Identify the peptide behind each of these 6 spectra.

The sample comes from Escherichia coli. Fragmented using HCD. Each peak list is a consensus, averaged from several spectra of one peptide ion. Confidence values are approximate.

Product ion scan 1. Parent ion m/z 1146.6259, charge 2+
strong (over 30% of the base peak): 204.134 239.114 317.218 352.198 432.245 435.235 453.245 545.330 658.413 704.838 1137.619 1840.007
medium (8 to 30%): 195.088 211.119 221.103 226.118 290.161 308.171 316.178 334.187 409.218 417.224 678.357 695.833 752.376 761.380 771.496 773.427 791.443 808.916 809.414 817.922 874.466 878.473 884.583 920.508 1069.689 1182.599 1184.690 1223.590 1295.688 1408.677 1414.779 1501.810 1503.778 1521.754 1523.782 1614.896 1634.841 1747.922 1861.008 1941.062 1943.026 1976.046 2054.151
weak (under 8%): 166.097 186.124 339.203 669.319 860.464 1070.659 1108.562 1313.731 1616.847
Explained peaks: y2 +GK (204.134) | y3 +L (317.218) | y4 +D (432.245) | y5 +I (545.330) | y6 +L (658.413) | y7 +L (771.496) | y8 +L (884.583) | y11 +DNA (1184.690) | y12 +E (1313.731) | y13 +T (1414.779) | y14 +S (1501.810) | y15 +L (1614.896) | y17 +PQ (1840.007) | y17^2+ (920.508) | y18 +T (1941.062) | y19 +I (2054.151) | b2 +HT (239.114) | b3 +I (352.198) | b4 +T (453.245) | b6 +PQ (678.357) | b7 +L (791.443) | b8 +S (878.473) | b10 +TE (1108.562) | b11 +D (1223.590) | b12^2+ +N (669.319) | b13 +A (1408.677) | b13^2+ (704.838) | b14 +L (1521.754) | b14^2+ (761.380) | b15 +L (1634.841) | b15^2+ (817.922) | b16 +L (1747.922) | b16^2+ (874.466) | b17 +I (1861.008) | b18 +D (1976.046) | y2-18 (186.124) | b2-18 (221.103) | b3-18 (334.187) | b4-18 (435.235) | b7-18 (773.427) | b8-18 (860.464) | b13-18^2+ (695.833) | b14-18^2+ (752.376) | b15-18^2+ (808.916) | b15-17^2+ (809.414) | a2 (211.119) | prec-18^2+ (1137.619) | internal PQ (226.118) | internal PQL (339.203)
Match: HTITPQLSTEDNALLLIDLGK (99%)
Share of listed intensity explained: 87% | Protein: Phosphoribosylformylglycinamidine synthase (purL, P15254) | Position in protein: 813-833

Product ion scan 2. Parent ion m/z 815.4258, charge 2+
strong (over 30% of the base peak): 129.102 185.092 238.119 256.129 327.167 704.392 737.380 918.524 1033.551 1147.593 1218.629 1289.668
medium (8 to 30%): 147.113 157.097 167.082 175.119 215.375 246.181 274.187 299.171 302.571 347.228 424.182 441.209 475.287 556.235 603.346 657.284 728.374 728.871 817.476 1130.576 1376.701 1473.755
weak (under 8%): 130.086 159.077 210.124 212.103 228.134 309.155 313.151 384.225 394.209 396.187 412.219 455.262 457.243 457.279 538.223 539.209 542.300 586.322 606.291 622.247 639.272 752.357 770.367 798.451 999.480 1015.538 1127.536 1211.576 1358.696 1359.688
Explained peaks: y1 +K (147.113) | y2 +V (246.181) | y3 +T (347.228) | y4 +Q (475.287) | y5 +Q (603.346) | y6 +T (704.392) | y7 +I (817.476) | y8 +T (918.524) | y9 +D (1033.551) | y10 +N (1147.593) | y11 +A (1218.629) | y12 +A (1289.668) | y13 +S (1376.701) | y14 +P (1473.755) | y14^2+ (737.380) | b2 +GV (157.097) | b5 +PSA (412.219) | y1-17 (130.086) | y4-18 (457.279) | y5-17 (586.322) | y9-18 (1015.538) | y10-17 (1130.576) | y13-18 (1358.696) | y14-18^2+ (728.374) | y14-17^2+ (728.871) | b5-18 (394.209) | a2 (129.102) | a5 (384.225) | internal SA (159.077) | internal PS-18 (167.082) | internal PS (185.092) | internal PSA-18 (238.119) | internal PSA (256.129) | internal PSAA (327.167) | internal PSAAN (441.209) | internal QQTV (457.243) | internal PSAAND (556.235) | y13-18 isotope (1359.688)
Match: GVPSAANDTITQQTVK (99%)
Share of listed intensity explained: 82%

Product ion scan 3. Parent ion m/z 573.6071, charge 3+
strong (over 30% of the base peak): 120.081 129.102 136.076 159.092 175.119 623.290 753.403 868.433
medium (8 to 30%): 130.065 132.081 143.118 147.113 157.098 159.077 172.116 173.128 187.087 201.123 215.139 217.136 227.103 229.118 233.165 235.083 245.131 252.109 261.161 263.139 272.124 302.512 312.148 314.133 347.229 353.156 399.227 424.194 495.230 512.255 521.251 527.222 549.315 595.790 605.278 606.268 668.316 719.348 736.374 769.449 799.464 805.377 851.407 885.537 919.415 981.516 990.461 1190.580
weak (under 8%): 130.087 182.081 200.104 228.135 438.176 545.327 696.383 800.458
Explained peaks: y1 +R (175.119) | y4 +SQM (521.251) | y5 +F (668.316) | y6 +H (805.377) | y7 +N (919.415) | y8 +A (990.461) | y10 +SL (1190.580) | y10^2+ (595.790) | b2 +GV (157.098) | b3 +D (272.124) | a2 (129.102) | F immonium (120.081) | W immonium (159.092)
Match: GVDAWSLANHFSQMR (99%)
Share of listed intensity explained: 32% | Protein: Penicillin-binding protein activator LpoA (lpoA, P45464) | Position in protein: 624-638

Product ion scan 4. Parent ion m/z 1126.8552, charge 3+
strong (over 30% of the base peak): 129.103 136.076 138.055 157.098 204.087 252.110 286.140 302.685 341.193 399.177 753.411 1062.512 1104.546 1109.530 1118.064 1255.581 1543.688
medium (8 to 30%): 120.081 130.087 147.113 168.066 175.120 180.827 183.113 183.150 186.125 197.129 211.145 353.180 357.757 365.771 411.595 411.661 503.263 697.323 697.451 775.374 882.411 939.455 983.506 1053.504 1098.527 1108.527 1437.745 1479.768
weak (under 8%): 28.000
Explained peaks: y1 +K (147.113) | y3 +HG (341.193) | y7 (753.411) | y9 +TE (983.506) | y12 +SAN (1255.581) | y14 +C(+57.02)Q (1543.688) | b2 +GV (157.098) | b3 +E (286.140) | y1-17 (130.087) | y2-18 (186.125) | a2 (129.103) | Y immonium (136.076)
Match: GVELAGVNVMTMDYGNAIC(+57.02)QSANTEGQNIHGK (90%)
Share of listed intensity explained: 40% | Protein: Probable bifunctional chitinase/lysozyme (chiA, P13656) | Position in protein: 759-790

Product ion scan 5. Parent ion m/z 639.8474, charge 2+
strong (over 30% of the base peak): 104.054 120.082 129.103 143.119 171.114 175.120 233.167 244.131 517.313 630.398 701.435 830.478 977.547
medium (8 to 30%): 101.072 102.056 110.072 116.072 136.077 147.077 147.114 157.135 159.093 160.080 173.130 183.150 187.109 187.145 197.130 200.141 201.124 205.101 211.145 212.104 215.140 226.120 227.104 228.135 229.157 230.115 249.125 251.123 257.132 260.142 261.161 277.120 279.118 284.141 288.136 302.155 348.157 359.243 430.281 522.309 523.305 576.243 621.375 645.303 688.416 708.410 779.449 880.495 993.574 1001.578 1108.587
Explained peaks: y1 +R (175.120) | y3 +AI (359.243) | y4 +A (430.281) | y5 +S (517.313) | y6 +L (630.398) | y7 +A (701.435) | y8 +E (830.478) | y9 +F (977.547) | y10 +M (1108.587) | b2 +GL (171.114) | b3 +M (302.155) | b3-18 (284.141) | a2 (143.119) | internal LS-28 (173.130) | internal LS (201.124) | internal SAA-18 (212.104) | internal SAA (230.115) | internal FE-28 (249.125) | internal MF-28 (251.123) | internal FE (277.120) | internal MF (279.118) | internal FEA (348.157) | E immonium (102.056) | M immonium (104.054) | F immonium (120.082)
Match: GLMFEALSAAIR (99%)
Share of listed intensity explained: 56%

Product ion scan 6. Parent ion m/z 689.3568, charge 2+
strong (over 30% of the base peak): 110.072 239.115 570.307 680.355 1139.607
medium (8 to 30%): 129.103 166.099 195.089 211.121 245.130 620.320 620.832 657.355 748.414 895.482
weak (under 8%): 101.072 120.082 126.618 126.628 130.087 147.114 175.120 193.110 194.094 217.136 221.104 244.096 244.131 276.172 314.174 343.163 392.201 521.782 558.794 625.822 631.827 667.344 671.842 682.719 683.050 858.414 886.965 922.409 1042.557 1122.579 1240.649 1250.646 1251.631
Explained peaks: y2 +PQ (244.131) | y5 +GYR (620.320) | y6 +K (748.414) | y7 +F (895.482) | y8 +F (1042.557) | y8^2+ (521.782) | y9 +P (1139.607) | y9^2+ (570.307) | y10 +T (1240.649) | y10^2+ (620.832) | b2 +HT (239.115) | y9-17 (1122.579) | b2-18 (221.104) | b9-18^2+ (558.794) | a2 (211.121) | prec-18^2+ (680.355) | internal PF-28 (217.136) | internal PF (245.130) | internal FK (276.172) | internal PFF (392.201) | Q immonium (101.072) | H immonium (110.072) | F immonium (120.082)
Match: HTPFFKGYRPQ (99%)
Share of listed intensity explained: 73%